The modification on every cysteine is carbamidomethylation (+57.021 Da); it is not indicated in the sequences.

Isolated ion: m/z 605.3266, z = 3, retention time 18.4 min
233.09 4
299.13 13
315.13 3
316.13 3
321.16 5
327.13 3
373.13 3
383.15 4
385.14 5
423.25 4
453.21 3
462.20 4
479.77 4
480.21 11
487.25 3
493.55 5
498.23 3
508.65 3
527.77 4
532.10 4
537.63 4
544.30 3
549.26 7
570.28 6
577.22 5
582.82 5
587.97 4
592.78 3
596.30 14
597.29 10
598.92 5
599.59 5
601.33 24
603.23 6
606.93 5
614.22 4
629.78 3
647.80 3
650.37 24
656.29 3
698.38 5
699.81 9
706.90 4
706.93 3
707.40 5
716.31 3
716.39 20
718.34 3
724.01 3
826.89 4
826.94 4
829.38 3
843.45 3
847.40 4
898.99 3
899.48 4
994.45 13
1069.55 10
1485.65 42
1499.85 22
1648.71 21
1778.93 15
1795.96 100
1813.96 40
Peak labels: 716.39 is y6; 479.77 is y8(2+); 544.30 is y9(2+); 650.37 is y11(2+); 706.90 is y12(2+); 1499.85 is y13; 843.45 is y15(2+); 315.13 is b3; 601.33 is y5-H2O; 698.38 is y6-H2O; 1069.55 is y9-H2O; 385.14 is b4-NH3; 498.23 is b5-NH3; 596.30 is b6-H2O; 597.29 is b6-NH3; 1813.96 is parent; 707.40 is y12(2+) M+1
Suggested sequence: QGESLVLENKPENTKK
Confidence in the match: fairly confident
Precursor error: -0.1 ppm
Matched intensity: 34%
Protein match: tRNA-2-methylthio-N(6)-dimethylallyladenosine synthase (miaB, A5FIU2)
Protein positions: 10-25
Species: Flavobacterium johnsoniae
Neutral mass: 1812.958 Da

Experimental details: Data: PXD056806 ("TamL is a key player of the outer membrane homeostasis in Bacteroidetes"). The sample comes from Flavobacterium johnsoniae. The protease used was trypsin. The data come from timsTOF Pro.